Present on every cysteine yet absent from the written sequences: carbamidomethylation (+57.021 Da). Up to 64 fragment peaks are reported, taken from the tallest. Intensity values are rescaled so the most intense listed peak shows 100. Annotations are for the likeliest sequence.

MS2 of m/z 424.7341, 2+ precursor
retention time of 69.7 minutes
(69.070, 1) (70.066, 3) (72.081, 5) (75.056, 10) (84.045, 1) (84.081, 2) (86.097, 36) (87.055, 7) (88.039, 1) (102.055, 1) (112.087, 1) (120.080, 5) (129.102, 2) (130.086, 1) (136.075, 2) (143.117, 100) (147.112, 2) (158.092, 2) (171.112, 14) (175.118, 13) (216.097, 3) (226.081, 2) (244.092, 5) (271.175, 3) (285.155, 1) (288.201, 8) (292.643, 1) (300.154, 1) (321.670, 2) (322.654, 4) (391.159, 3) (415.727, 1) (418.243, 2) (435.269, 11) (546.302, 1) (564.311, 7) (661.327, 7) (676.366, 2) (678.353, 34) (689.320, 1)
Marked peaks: y1 = 175.12, y2 = 288.20, y3 = 435.27, y4 = 564.31, y5 = 678.35, b2 = 171.11, b3 = 285.16, y1-NH3 = 158.09, y2-NH3 = 271.18, y3-NH3 = 418.24, y4-H2O = 546.30, y5-NH3 = 661.33, a2 = 143.12, parent-H2O^2 = 415.73, internal NE-CO = 216.10, internal NE-H2O = 226.08, internal NE = 244.09, internal NEF = 391.16, Imm-E-H2O = 84.05, Imm-L/I = 86.10, Imm-N = 87.06, Imm-E = 102.06, Imm-R-NH3 = 112.09, Imm-F = 120.08
Proposed sequence: GINEFLR
Chance of being right: 0.85
Runners-up: anything else, probability 0.15
Elemental formula: C38H61N11O11 | Theoretical neutral mass: 847.4552 Da | Bonds covered: 5 of 6

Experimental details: Material from Sparus aurata was analysed. The protease used was trypsin. Measured on Q Exactive.